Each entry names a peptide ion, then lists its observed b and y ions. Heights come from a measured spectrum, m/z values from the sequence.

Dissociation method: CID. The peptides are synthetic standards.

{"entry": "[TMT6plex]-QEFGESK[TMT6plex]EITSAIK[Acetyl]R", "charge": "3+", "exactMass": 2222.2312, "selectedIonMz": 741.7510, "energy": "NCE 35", "ms2": [[229.658, 10, "y3++"], [345.224, 60, "y2"], [358.229, 200, "b1"], [359.216, 70, "y6++"], [458.309, 70, "y3"], [487.271, 390, "b2"], [529.346, 100, "y4"], [616.378, 180, "y5"], [632.851, 250, "b7++"], [634.340, 160, "b3"], [658.909, 100, "y9++"], [691.361, 110, "b4"], [697.372, 779, "b8++"], [702.425, 629, "y10++"], [717.425, 340, "y6"], [753.914, 230, "b9++"], [766.946, 90, "y11++"], [795.457, 500, "y12++"], [804.438, 340, "b10++"], [820.404, 440, "b5"], [830.509, 420, "y7"], [847.954, 270, "b11++"], [868.991, 589, "y13++"], [883.472, 849, "b12++"], [907.436, 80, "b6"], [933.512, 879, "y14++"], [940.014, 440, "b13++"], [959.552, 220, "y8"], [1025.067, 999, "b14++"], [1264.694, 20, "b7"], [1316.810, 10, "y9"], [1393.736, 20, "b8"], [1403.842, 20, "y10"], [1506.820, 10, "b9"], [1589.906, 10, "y12"]]}

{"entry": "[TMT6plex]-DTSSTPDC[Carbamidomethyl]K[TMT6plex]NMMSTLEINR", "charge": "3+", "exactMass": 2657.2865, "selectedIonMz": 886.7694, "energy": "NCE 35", "ms2": [[345.197, 80, "b1"], [402.246, 80, "y3"], [446.245, 40, "b2"], [482.250, 10, "y8++"], [531.289, 100, "y4"], [533.277, 40, "b3"], [547.770, 10, "y9++"], [620.309, 90, "b4"], [644.373, 40, "y5"], [721.357, 150, "b5"], [725.866, 60, "b9++"], [745.420, 50, "y6"], [782.888, 120, "b10++"], [783.421, 160, "y11++"], [818.409, 60, "b6"], [832.452, 120, "y7"], [848.408, 100, "b11++"], [863.436, 999, "y12++"], [913.928, 120, "b12++"], [920.949, 20, "y13++"], [933.436, 430, "b7"], [957.444, 80, "b13++"], [963.493, 100, "y8"], [969.476, 250, "y14++"], [1007.968, 200, "b14++"], [1020.000, 40, "y15++"], [1063.516, 60, "y16++"], [1064.510, 90, "b15++"], [1093.467, 30, "b8"], [1094.533, 60, "y9"], [1107.032, 110, "y17++"], [1129.031, 340, "b16++"], [1157.556, 210, "y18++"], [1185.573, 60, "b17++"], [1208.576, 50, "y10"], [1242.595, 210, "b18++"], [1725.865, 10, "y12"]]}

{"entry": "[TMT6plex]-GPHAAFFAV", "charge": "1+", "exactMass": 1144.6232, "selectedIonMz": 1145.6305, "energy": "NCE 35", "ms2": [[521.303, 220, "b3"], [592.340, 390, "b4"], [663.378, 480, "b5"], [762.393, 20, "y7"], [810.446, 719, "b6"], [859.446, 120, "y8"], [957.514, 969, "b7"], [1028.552, 999, "b8"]]}

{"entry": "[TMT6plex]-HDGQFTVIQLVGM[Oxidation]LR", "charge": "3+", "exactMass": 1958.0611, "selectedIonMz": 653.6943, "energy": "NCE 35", "ms2": [[288.203, 137, "y2"], [435.238, 235, "y3"], [482.256, 20, "b2"], [492.260, 999, "y4"], [522.815, 20, "y9++"], [539.278, 20, "b3"], [564.306, 372, "b8++"], [573.339, 39, "y10++"], [591.328, 725, "y5"], [667.336, 20, "b4"], [704.412, 333, "y6"], [734.411, 842, "b11++"], [762.922, 490, "b12++"], [814.405, 59, "b5"], [832.471, 274, "y7"], [836.440, 235, "b13++"], [892.982, 548, "b14++"], [915.452, 39, "b6"], [945.555, 157, "y8"], [1014.521, 78, "b7"], [1044.623, 20, "y9"], [1127.605, 59, "b8"], [1145.671, 20, "y10"]]}